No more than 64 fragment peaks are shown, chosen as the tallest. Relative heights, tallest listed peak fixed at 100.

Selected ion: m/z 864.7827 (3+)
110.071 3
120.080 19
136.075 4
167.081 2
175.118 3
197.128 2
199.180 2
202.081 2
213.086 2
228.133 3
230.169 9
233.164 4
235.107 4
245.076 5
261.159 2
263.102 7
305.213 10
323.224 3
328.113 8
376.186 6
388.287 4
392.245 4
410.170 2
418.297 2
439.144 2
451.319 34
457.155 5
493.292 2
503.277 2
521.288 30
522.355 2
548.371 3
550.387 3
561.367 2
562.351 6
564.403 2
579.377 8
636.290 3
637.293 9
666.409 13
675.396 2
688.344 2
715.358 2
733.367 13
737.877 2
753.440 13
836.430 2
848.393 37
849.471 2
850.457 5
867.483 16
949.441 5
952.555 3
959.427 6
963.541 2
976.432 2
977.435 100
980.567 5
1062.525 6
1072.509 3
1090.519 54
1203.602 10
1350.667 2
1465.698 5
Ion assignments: 120.08: F immonium, 202.08: int NS, 213.09: int PD, 228.13: int LN, 233.16: int LF-CO, 235.11: int FD-CO, 245.08: int DE, 261.16: int LF, 263.10: int FD, 305.21: whole tag, 328.11: int PDD, 376.19: int LFD, 392.25: b1, 410.17: int FDF, 451.32: y1, 457.16: int EPDD, 493.29: a2, 503.28: b2-H2O, 521.29: b2, 561.37: y2-H2O, 562.35: y2-NH3, 579.38: y2, 666.41: y3, 715.36: b4-H2O, 733.37: b4, 753.44: y4, 848.39: b5, 849.47: y5-H2O, 850.46: y5-NH3, 867.48: y5, 949.44: a6, 959.43: b6-H2O, 963.54: y6-NH3, 977.44: b6, 980.57: y6, 1062.53: a7, 1072.51: b7-H2O, 1090.52: b7, 1203.60: b8, 1350.67: b9, 1465.70: b10
Leading candidate: [TMTpro]-SEPDDELLFDFLNSSQK[TMTpro]
Confidence in the match: high, 99%
Modifications: a TMTpro tag on the N-terminus and a TMTpro tag on K17
Calculated mass: 2591.3252 Da
Precursor mass error: +0.4 ppm
Bond coverage: 15 of 16
From protein: Golgin subfamily A member 5 (Golga5, Q9QYE6)
Position in protein: 116-132
Neutral mass: 2591.326 Da
Order not fixed by the main ion series: P3-D4

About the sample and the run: Taxon: Mus musculus. Conditions of this sample: material: chondrocytes; extract: total protein (unenriched); fraction: 11. Protease for the digest: trypsin. Acquired on Orbitrap Fusion Lumos.